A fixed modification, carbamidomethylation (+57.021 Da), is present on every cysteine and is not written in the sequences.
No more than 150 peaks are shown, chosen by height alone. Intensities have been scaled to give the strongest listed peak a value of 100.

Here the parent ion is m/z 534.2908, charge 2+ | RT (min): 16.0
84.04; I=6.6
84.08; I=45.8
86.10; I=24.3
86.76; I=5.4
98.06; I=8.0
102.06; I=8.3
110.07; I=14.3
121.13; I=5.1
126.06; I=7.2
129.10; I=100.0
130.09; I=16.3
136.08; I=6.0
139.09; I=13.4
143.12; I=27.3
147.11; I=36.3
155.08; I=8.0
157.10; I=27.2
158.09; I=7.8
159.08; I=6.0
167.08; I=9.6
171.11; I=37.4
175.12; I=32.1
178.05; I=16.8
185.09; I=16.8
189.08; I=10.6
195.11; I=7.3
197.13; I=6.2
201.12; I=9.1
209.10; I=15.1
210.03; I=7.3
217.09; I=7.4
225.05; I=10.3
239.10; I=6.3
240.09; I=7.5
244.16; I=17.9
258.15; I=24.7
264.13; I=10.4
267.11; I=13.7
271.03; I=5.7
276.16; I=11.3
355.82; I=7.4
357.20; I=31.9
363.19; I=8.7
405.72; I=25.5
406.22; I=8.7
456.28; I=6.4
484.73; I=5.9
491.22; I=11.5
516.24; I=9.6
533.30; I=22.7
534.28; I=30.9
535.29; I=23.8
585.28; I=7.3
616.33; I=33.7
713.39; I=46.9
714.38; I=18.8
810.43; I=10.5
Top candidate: VASPPPGVSEK
Posterior probability: 0.99
Modified residues: none
Mass error: +1.1 ppm
Backbone bonds with an ion: 7 of 10
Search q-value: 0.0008
From protein: Striated muscle-specific serine/threonine-protein kinase (Speg, Q62407)
Protein positions: 2286-2296
Observed mass: 1066.567 Da
Order not fixed by the main ion series: V1-A2, P6-V8
Peak annotations:
- 147.11: y1
- 276.16: y2
- 363.19: y3
- 616.33: y6
- 713.39: y7
- 357.20: y7²⁺
- 810.43: y8
- 405.72: y8²⁺
- 171.11: b2
- 258.15: b3
- 129.10: y1-H2O
- 130.09: y1-NH3
- 143.12: a2
- 535.29: int. PPPGVS
- 84.04: immonium E-H2O
- 84.08: immonium K-NH3
- 102.06: immonium E
- 406.22: y8²⁺+i

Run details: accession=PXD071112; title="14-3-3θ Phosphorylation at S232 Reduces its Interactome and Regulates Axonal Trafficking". The material is from Mus musculus. The sample: material: cerebral cortex; genotype: 14-3-3θ S232A knock-in; sex: male; time: 3 months of age; extract: anti-14-3-3θ immunoprecipitation. The peptides result from digestion with trypsin. Peptides were fragmented with HCD and the spectra were recorded on LTQ Orbitrap Velos.